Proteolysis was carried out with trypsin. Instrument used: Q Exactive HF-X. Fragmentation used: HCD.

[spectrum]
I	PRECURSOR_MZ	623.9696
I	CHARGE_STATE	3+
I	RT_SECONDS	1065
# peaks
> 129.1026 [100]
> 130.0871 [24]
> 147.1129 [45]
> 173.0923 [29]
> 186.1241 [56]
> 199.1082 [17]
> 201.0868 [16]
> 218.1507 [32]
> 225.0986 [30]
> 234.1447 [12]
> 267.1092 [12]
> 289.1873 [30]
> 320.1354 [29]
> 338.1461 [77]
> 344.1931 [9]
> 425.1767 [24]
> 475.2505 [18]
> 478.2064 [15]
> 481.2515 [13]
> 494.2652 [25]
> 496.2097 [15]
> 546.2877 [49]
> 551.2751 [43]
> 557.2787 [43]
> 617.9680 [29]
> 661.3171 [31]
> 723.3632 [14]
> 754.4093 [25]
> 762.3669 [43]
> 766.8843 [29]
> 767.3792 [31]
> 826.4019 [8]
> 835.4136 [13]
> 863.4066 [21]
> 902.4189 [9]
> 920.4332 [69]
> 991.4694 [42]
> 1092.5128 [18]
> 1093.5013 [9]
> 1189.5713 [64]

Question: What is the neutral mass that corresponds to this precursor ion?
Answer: 1868.887 Da, found by subtracting 1.00728 from the m/z and multiplying the difference by 3.

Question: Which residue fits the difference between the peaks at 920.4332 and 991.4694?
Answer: Observed 71.0362, residue mass 71.0371, matched to alanine (A).

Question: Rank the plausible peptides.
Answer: AEHSAGKPTAGTTDAGEAAK
Est. probability: 99%
Runners-up: none found

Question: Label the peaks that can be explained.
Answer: y1-18 129.10; y1-17 130.09; y1 147.11; a2 173.09; GK internal 186.12; PT internal 199.11; b2 201.09; y2 218.15; HS internal 225.10; EH internal 267.11; y3 289.19; b3-18 320.14; b3 338.15; SAGK internal 344.19; b4 425.18; y5 475.25; b5-18 478.21; b5 496.21; y6 546.29; y18^3 557.28; precursor-18^3 617.97; y7 661.32; y16^2 723.36; y8 762.37; y17^2 766.88; y17^2 13C 767.38; y18-18^2 826.40; y18^2 835.41; y9 863.41; y10-18 902.42; y10 920.43; y11 991.47; y12 1092.51; y13 1189.57